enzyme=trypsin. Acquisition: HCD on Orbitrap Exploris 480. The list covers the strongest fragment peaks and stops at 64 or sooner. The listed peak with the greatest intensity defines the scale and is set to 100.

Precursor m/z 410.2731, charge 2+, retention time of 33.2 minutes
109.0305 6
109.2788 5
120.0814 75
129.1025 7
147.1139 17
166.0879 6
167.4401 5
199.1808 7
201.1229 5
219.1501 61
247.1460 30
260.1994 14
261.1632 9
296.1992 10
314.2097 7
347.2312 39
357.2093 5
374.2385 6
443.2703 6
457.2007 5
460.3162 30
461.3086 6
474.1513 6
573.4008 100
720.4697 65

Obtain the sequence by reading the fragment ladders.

The precursor at m/z 410.2731, charge 2+, has a neutral mass of 818.532 Da.

y ladder, read from the C-terminal end, beginning with water plus a proton (19.018):
y1 147.1139: +128.0961 = K
y2 260.1994: +113.0855 = L/I
y3 347.2312: +87.0318 = S
y4 460.3162: +113.0850 = L/I
y5 573.4008: +113.0846 = L/I
y6 720.4697: +147.0689 = F
Remainder from the last y ion to MH+: 99.07 = V

Result: VFLISLK, 818.527 Da (calculated). The ladders do not distinguish L from I.

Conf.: 99%
Fragment ions:
120.0814 F immonium
129.1025 y1-H2O
147.1139 y1
201.1229 int IS
219.1501 a2
247.1460 b2
260.1994 y2
261.1632 int FL
296.1992 int LIS-H2O
314.2097 int LIS
347.2312 y3
460.3162 y4
573.4008 y5
720.4697 y6